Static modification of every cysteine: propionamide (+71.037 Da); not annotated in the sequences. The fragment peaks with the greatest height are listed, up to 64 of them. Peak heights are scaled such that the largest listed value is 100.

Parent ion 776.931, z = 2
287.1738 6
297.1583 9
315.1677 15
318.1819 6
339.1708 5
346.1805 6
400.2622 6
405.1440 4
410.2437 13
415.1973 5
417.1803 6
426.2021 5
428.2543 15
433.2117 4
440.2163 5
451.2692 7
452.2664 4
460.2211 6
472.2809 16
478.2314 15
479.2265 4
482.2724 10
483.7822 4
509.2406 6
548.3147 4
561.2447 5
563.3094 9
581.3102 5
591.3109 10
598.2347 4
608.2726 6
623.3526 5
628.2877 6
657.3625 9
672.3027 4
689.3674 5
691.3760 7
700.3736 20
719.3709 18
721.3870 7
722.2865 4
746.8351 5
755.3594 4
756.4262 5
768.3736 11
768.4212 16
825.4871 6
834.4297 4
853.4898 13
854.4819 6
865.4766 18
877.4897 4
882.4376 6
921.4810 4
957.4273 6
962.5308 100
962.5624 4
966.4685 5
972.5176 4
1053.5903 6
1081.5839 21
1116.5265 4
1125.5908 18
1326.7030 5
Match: INSLYPPGQEPIPK
Confidence: likely, 80%
Neutral mass: 1551.847 Da
Peaks accounted for:
287.1738 6 a(3)
297.1583 9 b(3)-H2O
315.1677 15 b(3)
318.1819 6 unknown
339.1708 5 unknown
346.1805 6 unknown
400.2622 6 unknown
405.1440 4 unknown
410.2437 13 b(4)-H2O
415.1973 5 int. YPPG
417.1803 6 unknown
426.2021 5 unknown
428.2543 15 b(4)
433.2117 4 unknown
440.2163 5 unknown
451.2692 7 unknown
452.2664 4 unknown
460.2211 6 unknown
472.2809 16 unknown
478.2314 15 int. NSLY
479.2265 4 unknown
482.2724 10 unknown
483.7822 4 unknown
509.2406 6 unknown
548.3147 4 unknown
561.2447 5 unknown
563.3094 9 y(10) 2+
581.3102 5 unknown
591.3109 10 b(5)
598.2347 4 unknown
608.2726 6 unknown
623.3526 5 unknown
628.2877 6 unknown
657.3625 9 unknown
672.3027 4 unknown
689.3674 5 unknown
691.3760 7 unknown
700.3736 20 unknown
719.3709 18 unknown
721.3870 7 unknown
722.2865 4 unknown
746.8351 5 unknown
755.3594 4 unknown
756.4262 5 unknown
768.3736 11 unknown
768.4212 16 y(7)
825.4871 6 unknown
834.4297 4 unknown
853.4898 13 unknown
854.4819 6 unknown
865.4766 18 y(8)
877.4897 4 unknown
882.4376 6 unknown
921.4810 4 unknown
957.4273 6 unknown
962.5308 100 y(9)
962.5624 4 unknown
966.4685 5 unknown
972.5176 4 unknown
1053.5903 6 unknown
1081.5839 21 unknown
1116.5265 4 unknown
1125.5908 18 y(10)
1326.7030 5 unknown

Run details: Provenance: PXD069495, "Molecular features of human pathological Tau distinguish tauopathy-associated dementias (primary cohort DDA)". Material from Homo sapiens was analysed. Conditions of this sample: material: cerebral cortex; clinical group: Alzheimer disease; extract: sarkosyl-insoluble fraction. Proteolysis: trypsin. The mass spectrometer was timsTOF Pro.